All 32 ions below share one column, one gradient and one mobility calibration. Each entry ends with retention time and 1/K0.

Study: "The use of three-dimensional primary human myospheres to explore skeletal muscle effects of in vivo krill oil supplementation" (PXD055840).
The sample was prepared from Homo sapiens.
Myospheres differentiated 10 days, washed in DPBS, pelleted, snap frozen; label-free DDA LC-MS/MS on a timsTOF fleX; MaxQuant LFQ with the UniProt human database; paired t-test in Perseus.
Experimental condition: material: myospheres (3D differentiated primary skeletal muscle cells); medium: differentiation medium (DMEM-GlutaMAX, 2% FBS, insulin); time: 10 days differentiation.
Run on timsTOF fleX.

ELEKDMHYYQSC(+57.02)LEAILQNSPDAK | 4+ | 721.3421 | 36.8 min | 0.942
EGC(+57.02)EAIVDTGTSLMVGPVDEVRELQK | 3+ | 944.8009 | 35.7 min | 1.018
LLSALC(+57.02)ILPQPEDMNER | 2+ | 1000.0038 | 37.4 min | 1.164
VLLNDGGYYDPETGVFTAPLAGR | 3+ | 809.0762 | 36.2 min | 1.027
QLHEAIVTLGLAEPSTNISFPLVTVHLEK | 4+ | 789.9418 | 39.0 min | 1.024
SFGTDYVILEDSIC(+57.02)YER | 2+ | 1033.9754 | 37.0 min | 1.159
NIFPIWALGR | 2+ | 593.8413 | 40.1 min | 0.864
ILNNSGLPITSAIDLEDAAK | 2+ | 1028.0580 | 36.1 min | 1.144
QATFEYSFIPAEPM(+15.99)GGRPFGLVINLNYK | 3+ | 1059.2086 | 40.2 min | 1.090
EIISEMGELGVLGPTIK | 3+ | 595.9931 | 37.5 min | 0.870
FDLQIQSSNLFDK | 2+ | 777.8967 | 34.2 min | 1.023
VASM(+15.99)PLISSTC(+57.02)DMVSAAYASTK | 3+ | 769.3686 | 33.5 min | 0.983
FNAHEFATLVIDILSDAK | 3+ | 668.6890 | 42.1 min | 0.865
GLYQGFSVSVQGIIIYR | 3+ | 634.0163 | 40.1 min | 0.893
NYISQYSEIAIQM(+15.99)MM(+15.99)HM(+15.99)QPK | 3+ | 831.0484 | 33.5 min | 1.045
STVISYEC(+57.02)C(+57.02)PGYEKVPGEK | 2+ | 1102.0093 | 21.3 min | 1.198
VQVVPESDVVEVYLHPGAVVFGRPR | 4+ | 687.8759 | 35.6 min | 0.938
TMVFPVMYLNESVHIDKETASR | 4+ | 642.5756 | 34.6 min | 0.890
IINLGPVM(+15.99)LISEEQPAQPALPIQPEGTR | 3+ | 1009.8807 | 39.8 min | 1.051
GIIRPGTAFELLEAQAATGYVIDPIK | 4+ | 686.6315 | 41.4 min | 0.936
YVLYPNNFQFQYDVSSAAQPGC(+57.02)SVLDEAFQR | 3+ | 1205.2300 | 41.2 min | 1.193
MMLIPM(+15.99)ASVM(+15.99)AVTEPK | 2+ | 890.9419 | 35.2 min | 1.077
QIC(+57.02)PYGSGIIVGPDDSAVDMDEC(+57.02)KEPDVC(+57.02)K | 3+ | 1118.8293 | 29.9 min | 1.047
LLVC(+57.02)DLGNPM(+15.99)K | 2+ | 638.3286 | 24.5 min | 0.906
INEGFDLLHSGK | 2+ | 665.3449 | 24.7 min | 0.966
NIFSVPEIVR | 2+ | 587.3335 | 34.2 min | 0.882
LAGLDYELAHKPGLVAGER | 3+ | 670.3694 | 25.0 min | 0.874
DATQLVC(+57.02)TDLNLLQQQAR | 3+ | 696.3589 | 38.1 min | 0.906
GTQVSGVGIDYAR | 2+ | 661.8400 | 20.6 min | 0.926
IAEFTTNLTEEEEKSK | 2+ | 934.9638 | 21.9 min | 1.128
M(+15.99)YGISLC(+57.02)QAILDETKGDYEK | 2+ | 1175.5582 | 33.9 min | 1.262
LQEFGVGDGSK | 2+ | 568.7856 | 19.2 min | 0.859